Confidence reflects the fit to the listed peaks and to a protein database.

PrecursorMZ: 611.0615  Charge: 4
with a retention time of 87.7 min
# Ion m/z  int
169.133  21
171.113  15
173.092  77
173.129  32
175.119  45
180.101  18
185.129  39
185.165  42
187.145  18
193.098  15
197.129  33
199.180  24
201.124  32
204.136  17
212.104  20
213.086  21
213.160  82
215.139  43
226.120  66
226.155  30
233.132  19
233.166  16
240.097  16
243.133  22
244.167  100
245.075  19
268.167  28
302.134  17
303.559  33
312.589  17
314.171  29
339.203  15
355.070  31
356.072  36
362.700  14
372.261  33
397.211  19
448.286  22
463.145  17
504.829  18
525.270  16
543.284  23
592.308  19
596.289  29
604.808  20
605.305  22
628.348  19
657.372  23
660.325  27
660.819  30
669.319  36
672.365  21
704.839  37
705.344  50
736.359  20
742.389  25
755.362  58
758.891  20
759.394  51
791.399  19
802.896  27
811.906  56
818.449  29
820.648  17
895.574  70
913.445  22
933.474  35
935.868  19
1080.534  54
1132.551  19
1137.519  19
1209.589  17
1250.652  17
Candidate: ATAIELGYLTAEQFDEW[Dioxidation]VKPK (0.85); or other (0.15)
Modified residues: dioxidation on W17; Formula: C112H169N25O36; Mass error: +0.3 ppm; Explained intensity: 43%; Cleavages seen: 11 of 20; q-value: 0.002; Species: Bos taurus; Measured neutral mass: 2440.217 Da
Explained peaks: 173.092 is b2; 226.120 is b3-18; 226.155 is y2-18; 244.167 is y2; 302.134 is internal TAE; 314.171 is internal AIE; 339.203 is b4-18; 372.261 is y3; 463.145 is internal DEW[Dioxidation]; 596.289 is y9-17^2; 604.808 is y9^2; 605.305 is y9^2 iso1; 660.325 is y10-18^2; 660.819 is y10-17^2; 669.319 is y10^2; 672.365 is y5-17; 704.839 is y11^2; 705.344 is y11^2 iso1; 755.362 is y12^2; 802.896 is y13-18^2; 811.906 is y13^2; 818.449 is y6; 913.445 is y15-17^2; 933.474 is y7; 1080.534 is y8

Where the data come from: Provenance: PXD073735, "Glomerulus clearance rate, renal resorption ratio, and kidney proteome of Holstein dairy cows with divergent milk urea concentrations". Taxonomy: Bos taurus. Conditions of this sample: strain: German Holstein; material: kidney cortex and medulla; medium: total mixed ration, 15% crude protein. Digestion of the proteins employed trypsin. MS instrument: Q Exactive HF.